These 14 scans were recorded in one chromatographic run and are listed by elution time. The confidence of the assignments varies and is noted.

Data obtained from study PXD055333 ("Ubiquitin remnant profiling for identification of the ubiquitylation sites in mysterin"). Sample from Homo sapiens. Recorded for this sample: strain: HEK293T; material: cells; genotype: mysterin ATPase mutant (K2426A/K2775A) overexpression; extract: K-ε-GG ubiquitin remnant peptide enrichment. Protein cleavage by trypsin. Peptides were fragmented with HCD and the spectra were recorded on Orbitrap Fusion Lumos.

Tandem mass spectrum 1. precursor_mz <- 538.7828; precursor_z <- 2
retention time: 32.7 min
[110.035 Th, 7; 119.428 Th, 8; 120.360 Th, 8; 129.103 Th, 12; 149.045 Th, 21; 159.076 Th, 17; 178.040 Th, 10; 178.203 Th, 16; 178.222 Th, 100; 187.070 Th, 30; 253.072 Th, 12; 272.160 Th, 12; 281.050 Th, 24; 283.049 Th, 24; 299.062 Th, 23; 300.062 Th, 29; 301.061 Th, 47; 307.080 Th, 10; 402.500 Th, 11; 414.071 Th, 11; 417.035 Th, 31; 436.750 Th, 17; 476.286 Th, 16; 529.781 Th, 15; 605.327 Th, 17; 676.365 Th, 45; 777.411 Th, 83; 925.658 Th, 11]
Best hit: DALTAEK[+114.0429]SK
Posterior probability: 95%
Peak identities:
[110.035 Th, 7 ?; 119.428 Th, 8 ?; 120.360 Th, 8 ?; 129.103 Th, 12 y1-H2O; 149.045 Th, 21 ?; 159.076 Th, 17 a2; 178.040 Th, 10 ?; 178.203 Th, 16 ?; 178.222 Th, 100 ?; 187.070 Th, 30 b2; 253.072 Th, 12 ?; 272.160 Th, 12 a3; 281.050 Th, 24 ?; 283.049 Th, 24 ?; 299.062 Th, 23 ?; 300.062 Th, 29 ?; 301.061 Th, 47 ?; 307.080 Th, 10 ?; 402.500 Th, 11 ?; 414.071 Th, 11 ?; 417.035 Th, 31 ?; 436.750 Th, 17 y7-H2O(2+); 476.286 Th, 16 y3; 529.781 Th, 15 precursor-H2O(2+); 605.327 Th, 17 y4; 676.365 Th, 45 y5; 777.411 Th, 83 y6; 925.658 Th, 11 ?]

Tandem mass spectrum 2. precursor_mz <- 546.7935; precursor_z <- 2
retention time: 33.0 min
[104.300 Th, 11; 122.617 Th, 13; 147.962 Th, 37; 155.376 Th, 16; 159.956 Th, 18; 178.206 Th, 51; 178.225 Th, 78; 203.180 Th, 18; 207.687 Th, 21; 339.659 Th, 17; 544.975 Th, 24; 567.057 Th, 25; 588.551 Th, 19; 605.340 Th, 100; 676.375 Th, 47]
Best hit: SSK[+114.0429]APAYVR
Posterior probability: 90%
Peak identities:
[104.300 Th, 11 ?; 122.617 Th, 13 ?; 147.962 Th, 37 ?; 155.376 Th, 16 ?; 159.956 Th, 18 ?; 178.206 Th, 51 ?; 178.225 Th, 78 ?; 203.180 Th, 18 ?; 207.687 Th, 21 ?; 339.659 Th, 17 ?; 544.975 Th, 24 ?; 567.057 Th, 25 ?; 588.551 Th, 19 ?; 605.340 Th, 100 y5; 676.375 Th, 47 y6]

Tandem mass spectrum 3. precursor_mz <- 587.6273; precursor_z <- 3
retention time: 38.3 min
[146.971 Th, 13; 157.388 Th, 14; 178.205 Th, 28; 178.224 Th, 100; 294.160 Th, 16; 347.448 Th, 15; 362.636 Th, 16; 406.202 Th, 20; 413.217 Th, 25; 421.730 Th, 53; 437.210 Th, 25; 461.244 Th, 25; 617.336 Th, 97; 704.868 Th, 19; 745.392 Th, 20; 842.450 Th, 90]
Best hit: QQEQK[+114.0429]YPQGVASQR
Posterior probability: 90%
Peak identities:
[146.971 Th, 13 ?; 157.388 Th, 14 ?; 178.205 Th, 28 ?; 178.224 Th, 100 ?; 294.160 Th, 16 ?; 347.448 Th, 15 ?; 362.636 Th, 16 ?; 406.202 Th, 20 ?; 413.217 Th, 25 y8-NH3(2+); 421.730 Th, 53 y8(2+); 437.210 Th, 25 ?; 461.244 Th, 25 y4; 617.336 Th, 97 y6; 704.868 Th, 19 ?; 745.392 Th, 20 y7; 842.450 Th, 90 y8]

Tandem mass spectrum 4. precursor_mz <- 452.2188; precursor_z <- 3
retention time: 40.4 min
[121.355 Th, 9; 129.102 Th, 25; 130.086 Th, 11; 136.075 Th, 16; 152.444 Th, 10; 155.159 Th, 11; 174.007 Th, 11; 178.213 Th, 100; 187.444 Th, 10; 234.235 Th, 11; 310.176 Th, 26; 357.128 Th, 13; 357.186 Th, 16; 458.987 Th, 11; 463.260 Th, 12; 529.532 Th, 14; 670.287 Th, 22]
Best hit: NK[+114.0429]SLQMNDYK
Posterior probability: 90%
Peak identities:
[121.355 Th, 9 ?; 129.102 Th, 25 y1-H2O; 130.086 Th, 11 y1-NH3; 136.075 Th, 16 imm(Y); 152.444 Th, 10 ?; 155.159 Th, 11 ?; 174.007 Th, 11 ?; 178.213 Th, 100 ?; 187.444 Th, 10 ?; 234.235 Th, 11 ?; 310.176 Th, 26 y2; 357.128 Th, 13 ?; 357.186 Th, 16 b2; 458.987 Th, 11 ?; 463.260 Th, 12 ?; 529.532 Th, 14 ?; 670.287 Th, 22 y5]

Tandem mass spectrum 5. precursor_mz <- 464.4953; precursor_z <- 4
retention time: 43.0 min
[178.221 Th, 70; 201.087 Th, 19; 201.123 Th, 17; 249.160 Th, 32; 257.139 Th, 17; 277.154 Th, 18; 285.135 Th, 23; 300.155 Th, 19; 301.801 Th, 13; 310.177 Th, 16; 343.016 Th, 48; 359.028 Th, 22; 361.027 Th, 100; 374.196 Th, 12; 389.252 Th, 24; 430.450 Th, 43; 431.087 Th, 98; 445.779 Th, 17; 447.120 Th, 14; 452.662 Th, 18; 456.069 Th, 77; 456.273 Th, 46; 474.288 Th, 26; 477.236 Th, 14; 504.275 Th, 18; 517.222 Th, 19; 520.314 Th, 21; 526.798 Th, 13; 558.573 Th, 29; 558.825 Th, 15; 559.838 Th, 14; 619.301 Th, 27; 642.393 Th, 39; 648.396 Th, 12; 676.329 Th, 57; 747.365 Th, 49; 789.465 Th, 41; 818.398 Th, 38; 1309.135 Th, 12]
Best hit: KDEGSYDLGK[+114.0429]KPIYK
Posterior probability: 50%
Next best: KDEGSYDLGKK[+114.0429]PIYK [35%]
The doubt is over which residue is modified.
Peak identities (first sequence):
[178.221 Th, 70 ?; 201.087 Th, 19 ?; 201.123 Th, 17 ?; 249.160 Th, 32 ?; 257.139 Th, 17 ?; 277.154 Th, 18 ?; 285.135 Th, 23 ?; 300.155 Th, 19 ?; 301.801 Th, 13 ?; 310.177 Th, 16 y2; 343.016 Th, 48 ?; 359.028 Th, 22 ?; 361.027 Th, 100 ?; 374.196 Th, 12 ?; 389.252 Th, 24 ?; 430.450 Th, 43 ?; 431.087 Th, 98 ?; 445.779 Th, 17 y6(2+); 447.120 Th, 14 ?; 452.662 Th, 18 ?; 456.069 Th, 77 ?; 456.273 Th, 46 ?; 474.288 Th, 26 y7(2+); 477.236 Th, 14 ?; 504.275 Th, 18 ?; 517.222 Th, 19 b5; 520.314 Th, 21 y4; 526.798 Th, 13 ?; 558.573 Th, 29 ?; 558.825 Th, 15 ?; 559.838 Th, 14 ?; 619.301 Th, 27 ?; 642.393 Th, 39 ?; 648.396 Th, 12 ?; 676.329 Th, 57 ?; 747.365 Th, 49 ?; 789.465 Th, 41 ?; 818.398 Th, 38 ?; 1309.135 Th, 12 ?]

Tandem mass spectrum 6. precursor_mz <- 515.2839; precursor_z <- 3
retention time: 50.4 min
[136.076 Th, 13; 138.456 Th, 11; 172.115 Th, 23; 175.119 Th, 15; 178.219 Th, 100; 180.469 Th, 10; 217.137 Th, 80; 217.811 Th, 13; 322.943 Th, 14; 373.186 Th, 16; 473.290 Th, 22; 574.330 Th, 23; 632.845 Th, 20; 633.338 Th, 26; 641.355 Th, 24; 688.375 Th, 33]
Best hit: MIQLQK[+114.0429]NTANIR
Posterior probability: 90%
Peak identities:
[136.076 Th, 13 ?; 138.456 Th, 11 ?; 172.115 Th, 23 ?; 175.119 Th, 15 y1; 178.219 Th, 100 ?; 180.469 Th, 10 ?; 217.137 Th, 80 a2; 217.811 Th, 13 ?; 322.943 Th, 14 ?; 373.186 Th, 16 b3; 473.290 Th, 22 y4; 574.330 Th, 23 y5; 632.845 Th, 20 ?; 633.338 Th, 26 ?; 641.355 Th, 24 y10-H2O(2+); 688.375 Th, 33 y6]

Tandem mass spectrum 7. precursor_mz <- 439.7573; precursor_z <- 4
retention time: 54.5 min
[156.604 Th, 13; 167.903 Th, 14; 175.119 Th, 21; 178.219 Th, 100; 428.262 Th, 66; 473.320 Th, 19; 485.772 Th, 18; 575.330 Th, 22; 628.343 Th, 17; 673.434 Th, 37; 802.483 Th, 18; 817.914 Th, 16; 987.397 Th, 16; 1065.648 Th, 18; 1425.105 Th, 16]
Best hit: NKIENK[+114.0429]IESIGLKR
Posterior probability: 45%
Next best: NK[+114.0429]IENKIESIGLKR [40%]
The doubt is over which residue is modified.
Peak identities (first sequence):
[156.604 Th, 13 ?; 167.903 Th, 14 ?; 175.119 Th, 21 y1; 178.219 Th, 100 ?; 428.262 Th, 66 ?; 473.320 Th, 19 y4; 485.772 Th, 18 ?; 575.330 Th, 22 ?; 628.343 Th, 17 ?; 673.434 Th, 37 y6; 802.483 Th, 18 y7; 817.914 Th, 16 ?; 987.397 Th, 16 ?; 1065.648 Th, 18 ?; 1425.105 Th, 16 ?]

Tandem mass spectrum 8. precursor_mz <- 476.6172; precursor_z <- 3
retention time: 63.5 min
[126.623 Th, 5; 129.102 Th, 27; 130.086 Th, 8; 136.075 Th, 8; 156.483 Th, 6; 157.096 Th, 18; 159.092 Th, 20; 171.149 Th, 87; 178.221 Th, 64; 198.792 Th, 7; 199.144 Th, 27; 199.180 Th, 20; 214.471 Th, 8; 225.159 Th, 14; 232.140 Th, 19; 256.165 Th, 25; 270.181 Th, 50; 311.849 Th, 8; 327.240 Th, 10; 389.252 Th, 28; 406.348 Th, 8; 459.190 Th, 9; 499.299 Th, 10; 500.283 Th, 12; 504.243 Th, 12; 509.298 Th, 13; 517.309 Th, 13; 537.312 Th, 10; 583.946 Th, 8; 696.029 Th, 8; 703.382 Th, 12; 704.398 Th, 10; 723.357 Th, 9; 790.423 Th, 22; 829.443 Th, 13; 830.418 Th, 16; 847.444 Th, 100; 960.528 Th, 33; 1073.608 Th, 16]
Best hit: VVGVLLGSWQK[+114.0429]K
Posterior probability: 99%
Peak identities:
[126.623 Th, 5 ?; 129.102 Th, 27 y1-H2O; 130.086 Th, 8 y1-NH3; 136.075 Th, 8 ?; 156.483 Th, 6 ?; 157.096 Th, 18 internal VG; 159.092 Th, 20 imm(W); 171.149 Th, 87 a2; 178.221 Th, 64 ?; 198.792 Th, 7 ?; 199.144 Th, 27 b2; 199.180 Th, 20 ?; 214.471 Th, 8 ?; 225.159 Th, 14 ?; 232.140 Th, 19 ?; 256.165 Th, 25 b3; 270.181 Th, 50 internal GVL; 311.849 Th, 8 ?; 327.240 Th, 10 ?; 389.252 Th, 28 y2; 406.348 Th, 8 ?; 459.190 Th, 9 ?; 499.299 Th, 10 y3-H2O; 500.283 Th, 12 y3-NH3; 504.243 Th, 12 ?; 509.298 Th, 13 ?; 517.309 Th, 13 y3; 537.312 Th, 10 y8(2+); 583.946 Th, 8 ?; 696.029 Th, 8 ?; 703.382 Th, 12 y4; 704.398 Th, 10 ?; 723.357 Th, 9 ?; 790.423 Th, 22 y5; 829.443 Th, 13 y6-H2O; 830.418 Th, 16 y6-NH3; 847.444 Th, 100 y6; 960.528 Th, 33 y7; 1073.608 Th, 16 y8]

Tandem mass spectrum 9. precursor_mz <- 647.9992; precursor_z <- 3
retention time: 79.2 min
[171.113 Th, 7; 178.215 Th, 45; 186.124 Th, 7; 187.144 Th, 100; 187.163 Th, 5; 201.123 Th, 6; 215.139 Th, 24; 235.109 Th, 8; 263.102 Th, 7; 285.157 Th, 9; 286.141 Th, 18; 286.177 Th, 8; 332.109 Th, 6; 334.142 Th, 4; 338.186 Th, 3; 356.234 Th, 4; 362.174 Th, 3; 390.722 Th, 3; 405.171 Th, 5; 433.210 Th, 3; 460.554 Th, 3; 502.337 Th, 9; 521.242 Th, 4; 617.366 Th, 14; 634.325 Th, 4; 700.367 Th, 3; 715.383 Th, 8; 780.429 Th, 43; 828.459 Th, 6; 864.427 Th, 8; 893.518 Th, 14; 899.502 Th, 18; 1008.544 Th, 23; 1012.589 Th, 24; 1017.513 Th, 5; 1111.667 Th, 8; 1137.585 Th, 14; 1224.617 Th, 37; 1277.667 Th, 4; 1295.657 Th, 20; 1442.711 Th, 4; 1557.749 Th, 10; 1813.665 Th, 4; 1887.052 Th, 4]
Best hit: TIAVDFASEDIYDK[+114.0429]IK
Posterior probability: 95%
Peak identities:
[171.113 Th, 7 internal AV; 178.215 Th, 45 ?; 186.124 Th, 7 ?; 187.144 Th, 100 a2; 187.163 Th, 5 ?; 201.123 Th, 6 ?; 215.139 Th, 24 b2; 235.109 Th, 8 internal DF-CO; 263.102 Th, 7 internal DF; 285.157 Th, 9 ?; 286.141 Th, 18 internal AVD; 286.177 Th, 8 b3; 332.109 Th, 6 internal SED; 334.142 Th, 4 internal DFA; 338.186 Th, 3 ?; 356.234 Th, 4 internal K[+114.0429]I; 362.174 Th, 3 internal VDF; 390.722 Th, 3 y5(2+); 405.171 Th, 5 ?; 433.210 Th, 3 internal AVDF; 460.554 Th, 3 ?; 502.337 Th, 9 y3; 521.242 Th, 4 internal YDK[+114.0429]; 617.366 Th, 14 y4; 634.325 Th, 4 internal IYDK[+114.0429]; 700.367 Th, 3 b7-H2O; 715.383 Th, 8 ?; 780.429 Th, 43 y5; 828.459 Th, 6 ?; 864.427 Th, 8 y14(2+); 893.518 Th, 14 y6; 899.502 Th, 18 ?; 1008.544 Th, 23 y7; 1012.589 Th, 24 ?; 1017.513 Th, 5 ?; 1111.667 Th, 8 ?; 1137.585 Th, 14 y8; 1224.617 Th, 37 y9; 1277.667 Th, 4 ?; 1295.657 Th, 20 y10; 1442.711 Th, 4 y11; 1557.749 Th, 10 y12; 1813.665 Th, 4 ?; 1887.052 Th, 4 ?]

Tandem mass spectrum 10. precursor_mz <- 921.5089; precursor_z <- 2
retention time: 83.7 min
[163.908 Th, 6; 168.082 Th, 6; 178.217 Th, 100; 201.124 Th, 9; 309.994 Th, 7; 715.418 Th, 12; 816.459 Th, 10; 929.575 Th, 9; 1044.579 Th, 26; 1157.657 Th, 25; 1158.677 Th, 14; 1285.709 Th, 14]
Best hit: DISQLQIDLTGALGK[+114.0429]R
Posterior probability: 90%
Peak identities:
[163.908 Th, 6 ?; 168.082 Th, 6 ?; 178.217 Th, 100 ?; 201.124 Th, 9 a2; 309.994 Th, 7 ?; 715.418 Th, 12 y6; 816.459 Th, 10 y7; 929.575 Th, 9 ?; 1044.579 Th, 26 y9; 1157.657 Th, 25 y10; 1158.677 Th, 14 ?; 1285.709 Th, 14 y11]

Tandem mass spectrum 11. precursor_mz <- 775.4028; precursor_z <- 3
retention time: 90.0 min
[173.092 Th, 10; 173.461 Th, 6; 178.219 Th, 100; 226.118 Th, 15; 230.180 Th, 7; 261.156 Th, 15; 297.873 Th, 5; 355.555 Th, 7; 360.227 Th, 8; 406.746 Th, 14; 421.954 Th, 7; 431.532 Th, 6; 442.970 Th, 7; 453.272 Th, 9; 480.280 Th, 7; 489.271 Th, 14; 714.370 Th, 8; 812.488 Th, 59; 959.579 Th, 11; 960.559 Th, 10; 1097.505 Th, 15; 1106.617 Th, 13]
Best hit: ATAFNEQVDK[+114.0429]FFPLIEVNK
Posterior probability: 90%
Peak identities:
[173.092 Th, 10 b2; 173.461 Th, 6 ?; 178.219 Th, 100 ?; 226.118 Th, 15 b3-H2O; 230.180 Th, 7 ?; 261.156 Th, 15 y2; 297.873 Th, 5 ?; 355.555 Th, 7 ?; 360.227 Th, 8 y3; 406.746 Th, 14 y7(2+); 421.954 Th, 7 ?; 431.532 Th, 6 ?; 442.970 Th, 7 ?; 453.272 Th, 9 internal PLIE; 480.280 Th, 7 y8(2+); 489.271 Th, 14 y4; 714.370 Th, 8 ?; 812.488 Th, 59 y7; 959.579 Th, 11 ?; 960.559 Th, 10 ?; 1097.505 Th, 15 ?; 1106.617 Th, 13 y9]

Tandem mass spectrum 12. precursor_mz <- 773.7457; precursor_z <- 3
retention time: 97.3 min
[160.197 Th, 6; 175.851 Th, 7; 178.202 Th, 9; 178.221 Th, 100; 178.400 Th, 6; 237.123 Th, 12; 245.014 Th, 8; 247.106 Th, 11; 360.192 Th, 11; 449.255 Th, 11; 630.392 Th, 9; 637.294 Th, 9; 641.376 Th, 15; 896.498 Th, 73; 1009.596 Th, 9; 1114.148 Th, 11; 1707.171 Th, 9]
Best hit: YTIMVLFANQEIPASPFHIK
Posterior probability: 60%
Peak identities:
[160.197 Th, 6 ?; 175.851 Th, 7 ?; 178.202 Th, 9 ?; 178.221 Th, 100 ?; 178.400 Th, 6 ?; 237.123 Th, 12 a2; 245.014 Th, 8 ?; 247.106 Th, 11 b2-H2O; 360.192 Th, 11 b3-H2O; 449.255 Th, 11 ?; 630.392 Th, 9 ?; 637.294 Th, 9 ?; 641.376 Th, 15 y5; 896.498 Th, 73 y8; 1009.596 Th, 9 y9; 1114.148 Th, 11 ?; 1707.171 Th, 9 ?]

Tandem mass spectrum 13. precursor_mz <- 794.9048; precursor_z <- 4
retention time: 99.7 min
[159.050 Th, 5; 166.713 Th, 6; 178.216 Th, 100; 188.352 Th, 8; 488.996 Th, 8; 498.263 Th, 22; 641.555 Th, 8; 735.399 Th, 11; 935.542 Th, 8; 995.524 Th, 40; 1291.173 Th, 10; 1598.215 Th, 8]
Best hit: LVSVLQNK[+114.0429]MSNYDTDLFVPYFEAIQK
Posterior probability: 60%
Peak identities:
[159.050 Th, 5 ?; 166.713 Th, 6 ?; 178.216 Th, 100 ?; 188.352 Th, 8 ?; 488.996 Th, 8 ?; 498.263 Th, 22 y8(2+); 641.555 Th, 8 ?; 735.399 Th, 11 y6; 935.542 Th, 8 ?; 995.524 Th, 40 y8; 1291.173 Th, 10 ?; 1598.215 Th, 8 ?]

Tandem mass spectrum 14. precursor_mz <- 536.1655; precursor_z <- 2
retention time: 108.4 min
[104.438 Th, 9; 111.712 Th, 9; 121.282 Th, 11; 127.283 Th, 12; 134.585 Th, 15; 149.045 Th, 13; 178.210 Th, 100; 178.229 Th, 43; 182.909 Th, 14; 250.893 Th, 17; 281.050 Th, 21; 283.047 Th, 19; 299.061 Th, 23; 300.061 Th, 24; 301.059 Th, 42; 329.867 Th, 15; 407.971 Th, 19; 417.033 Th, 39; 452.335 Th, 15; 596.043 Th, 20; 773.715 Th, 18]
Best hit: unknown